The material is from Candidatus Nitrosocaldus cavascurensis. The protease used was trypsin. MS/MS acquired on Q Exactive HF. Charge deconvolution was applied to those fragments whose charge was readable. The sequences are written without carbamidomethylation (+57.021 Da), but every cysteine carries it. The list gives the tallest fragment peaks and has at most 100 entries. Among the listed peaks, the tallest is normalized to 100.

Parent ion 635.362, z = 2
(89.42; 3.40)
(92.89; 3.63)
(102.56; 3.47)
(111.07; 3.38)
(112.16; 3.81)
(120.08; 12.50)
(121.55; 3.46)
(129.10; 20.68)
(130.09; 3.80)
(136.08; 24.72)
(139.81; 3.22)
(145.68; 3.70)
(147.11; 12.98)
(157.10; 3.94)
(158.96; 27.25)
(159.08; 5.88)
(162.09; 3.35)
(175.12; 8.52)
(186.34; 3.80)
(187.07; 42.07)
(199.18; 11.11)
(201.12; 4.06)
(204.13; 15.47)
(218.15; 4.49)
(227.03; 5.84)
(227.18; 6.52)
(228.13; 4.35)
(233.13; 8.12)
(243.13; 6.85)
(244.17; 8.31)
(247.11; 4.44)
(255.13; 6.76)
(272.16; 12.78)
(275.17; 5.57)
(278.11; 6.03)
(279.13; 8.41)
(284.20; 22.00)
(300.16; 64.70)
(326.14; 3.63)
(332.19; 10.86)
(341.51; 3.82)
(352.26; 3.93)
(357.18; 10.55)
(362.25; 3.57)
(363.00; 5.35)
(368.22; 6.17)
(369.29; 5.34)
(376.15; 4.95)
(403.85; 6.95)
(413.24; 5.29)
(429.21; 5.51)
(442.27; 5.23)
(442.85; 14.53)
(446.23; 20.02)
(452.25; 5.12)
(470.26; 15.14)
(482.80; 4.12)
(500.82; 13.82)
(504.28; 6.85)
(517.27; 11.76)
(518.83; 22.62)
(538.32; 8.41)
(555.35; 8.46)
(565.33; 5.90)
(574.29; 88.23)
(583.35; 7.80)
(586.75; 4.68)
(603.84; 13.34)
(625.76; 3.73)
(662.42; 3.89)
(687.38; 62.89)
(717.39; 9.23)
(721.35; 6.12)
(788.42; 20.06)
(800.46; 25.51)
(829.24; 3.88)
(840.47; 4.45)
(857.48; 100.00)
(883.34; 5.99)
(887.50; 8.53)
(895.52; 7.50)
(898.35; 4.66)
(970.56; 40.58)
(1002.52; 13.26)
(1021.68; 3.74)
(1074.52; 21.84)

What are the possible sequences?
GEILGLLGANGAGK, very strong, 99%

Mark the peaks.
{"129.10": "y1-H2O+", "130.09": "y1-NH3+", "147.11": "y1+", "159.08": "a2+", "187.07": "b2+", "199.18": "internal IL-CO", "204.13": "y2+", "227.18": "internal IL", "243.13": "internal EI", "272.16": "a3+", "275.17": "y3+", "279.13": "y7-NH3++", "284.20": "internal ILG", "300.16": "b3+", "332.19": "y4+", "413.24": "b4+", "429.21": "y5-NH3+", "442.27": "a5+", "446.23": "y5+", "452.25": "b5-H2O+", "470.26": "b5+", "517.27": "y6+", "555.35": "a6+", "565.33": "b6-H2O+", "574.29": "y7+", "583.35": "b6+", "687.38": "y8+", "800.46": "y9+", "857.48": "y10+", "970.56": "y11+"}

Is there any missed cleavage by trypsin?
There are none.

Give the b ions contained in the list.
b2, b3, b4, b5 and b6.

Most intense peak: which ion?
m/z 857.48: y10+, the last 10 residues (GLLGANGAGK), charge 1+.